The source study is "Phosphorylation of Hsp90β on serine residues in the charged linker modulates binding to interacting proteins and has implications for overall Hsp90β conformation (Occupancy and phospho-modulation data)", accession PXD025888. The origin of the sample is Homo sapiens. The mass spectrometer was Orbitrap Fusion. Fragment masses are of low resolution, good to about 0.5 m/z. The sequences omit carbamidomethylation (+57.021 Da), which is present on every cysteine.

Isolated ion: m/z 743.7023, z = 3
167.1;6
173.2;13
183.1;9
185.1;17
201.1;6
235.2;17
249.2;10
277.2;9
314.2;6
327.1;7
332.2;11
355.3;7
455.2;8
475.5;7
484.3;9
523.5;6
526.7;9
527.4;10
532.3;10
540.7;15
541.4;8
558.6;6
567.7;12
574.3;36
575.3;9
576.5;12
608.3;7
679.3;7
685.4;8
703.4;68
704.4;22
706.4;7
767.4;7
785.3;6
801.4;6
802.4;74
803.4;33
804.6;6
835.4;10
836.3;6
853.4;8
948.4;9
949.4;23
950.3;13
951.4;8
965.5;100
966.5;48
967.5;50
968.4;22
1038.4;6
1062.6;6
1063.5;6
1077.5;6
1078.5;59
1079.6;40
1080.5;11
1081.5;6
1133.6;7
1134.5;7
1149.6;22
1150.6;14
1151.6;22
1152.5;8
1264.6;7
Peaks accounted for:
y1+ +R[Label:13C(6)15N(4)]: 185.1
y2+ +F: 332.2
y4+ +NQ: 574.3
y5+ +E: 703.4
y6+ +V: 802.4
y7+ +Y: 965.5
y8+ +L: 1078.5
y9+ +A: 1149.6
b2+ +EA: 201.1
b8+: 853.4
b9+ +N: 967.5
b9++: 484.3
b10++ +L: 540.7
b11+ +A: 1151.6
b11++: 576.5
b12+ +L: 1264.6
y2-H2O+: 314.2
y5-H2O+: 685.4
y6-NH3+: 785.3
y7-NH3+: 948.4
b2-H2O+: 183.1
b4-H2O+: 327.1
b5-H2O+: 455.2
b7-H2O+: 706.4
b8-H2O+: 835.4
b10-H2O+: 1062.6
b11-H2O+: 1133.6
b11-NH3+: 1134.5
a2+: 173.2
b11-NH3++ or b11-H2O++: 567.7
b17++ or b9-H2O+: 949.4
y5+ 13C: 704.4
y6+ 13C: 803.4
y7+ 13C: 966.5
b9+ 13C: 968.4
y8+ 13C: 1079.6
y9+ 13C: 1150.6
b11+ 13C: 1152.5
Proposed sequence: EAGSQK[Label:13C(6)15N(2)]DENLALYVENQFR[Label:13C(6)15N(4)] (confidence 0.99)
Elemental formula: C83[13C]12H147N21[15N]6O34 | Precursor mass error: +1.0 ppm | Bond coverage: 11 of 18 | Observed mass: 2228.085 Da